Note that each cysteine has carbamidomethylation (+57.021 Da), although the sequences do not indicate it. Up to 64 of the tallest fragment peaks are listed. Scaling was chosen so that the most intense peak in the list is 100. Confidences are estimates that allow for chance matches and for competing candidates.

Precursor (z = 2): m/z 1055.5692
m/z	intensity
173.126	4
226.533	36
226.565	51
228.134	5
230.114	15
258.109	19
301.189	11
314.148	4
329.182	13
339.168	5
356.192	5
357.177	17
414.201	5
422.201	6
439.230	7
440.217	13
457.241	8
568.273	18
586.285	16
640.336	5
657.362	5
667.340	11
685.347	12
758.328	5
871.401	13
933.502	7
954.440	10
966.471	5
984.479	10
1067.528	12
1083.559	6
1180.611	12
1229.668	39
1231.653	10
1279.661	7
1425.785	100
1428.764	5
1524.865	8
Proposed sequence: TAGVQEVPVPSITDDEILVK
Posterior probability: 0.90
Backbone bonds with an ion: 6 of 19; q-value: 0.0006; Order taken from the database: T1-G3, P8-V9, P10-K20
Ions assigned:
1425.785  y13
1229.668  y11
258.109  internal QE
568.273  b6-H2O
357.177  internal VQE
586.285  b6
230.114  b3
440.217  b5-NH3
329.182  b4
685.347  b7
301.189  a4
667.340  b7-H2O
1524.865  y14
457.241  b5
439.230  b5-H2O
414.201  internal GVQE
657.362  a7
228.134  internal VQ
339.168  internal VQE-H2O
356.192  internal AGVQ

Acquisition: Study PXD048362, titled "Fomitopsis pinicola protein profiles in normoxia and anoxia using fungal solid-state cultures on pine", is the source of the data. Organism: Fomitopsis pinicola. The peptides result from digestion with trypsin. Mass spectrometer: Orbitrap Exploris 480.